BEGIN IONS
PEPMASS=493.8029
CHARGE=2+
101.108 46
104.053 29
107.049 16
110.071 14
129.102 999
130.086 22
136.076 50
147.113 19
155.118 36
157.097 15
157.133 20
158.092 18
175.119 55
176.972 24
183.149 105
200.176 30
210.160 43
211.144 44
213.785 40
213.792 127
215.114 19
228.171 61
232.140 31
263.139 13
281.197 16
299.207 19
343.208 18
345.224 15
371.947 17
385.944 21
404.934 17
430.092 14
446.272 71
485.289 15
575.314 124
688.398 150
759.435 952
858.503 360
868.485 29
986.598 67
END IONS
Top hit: KVALETIGR
P(correct): 99%
Modifications: none
Elemental formula: C43H79N13O13
Calculated monoisotopic mass: 985.5920 Da
Bond coverage: 8 of 8
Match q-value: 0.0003
From protein: Large ribosomal subunit protein bL9 (rplI, P42352)
Position in protein: 73-81
Observed mass: 985.591 Da
Annotated peaks: y1+ 175.119 | y2+ 232.140 | y3+ 345.224 | y4+ 446.272 | y5+ 575.314 | y6+ 688.398 | y7+ 759.435 | y8+ 858.503 | b2+ 228.171 | b3+ 299.207 | y1-NH3+ 158.092 | y2-NH3+ 215.114 | b2-H2O+ 210.160 | b2-NH3+ 211.144 | b3-H2O+ 281.197 | a1+ 101.108 | a2+ 200.176 | prec-NH3++ 485.289 | prec+ 986.598

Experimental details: The sample was taken from Synechocystis sp. PCC 6803. Experimental condition: strain: PCC 6803 wild type; material: cells; genotype: wild type carrying rhamnose-inducible FLAG-tagged protein plasmid; medium: CD medium, high-density cultivation; time: 24 h after rhamnose induction; extract: anti-FLAG co-immunoprecipitation eluate. Digest: trypsin. Analysis was carried out on Q Exactive HF. The peak lists were processed by MaxQuant, which moves fragments of known charge to their 1+ m/z.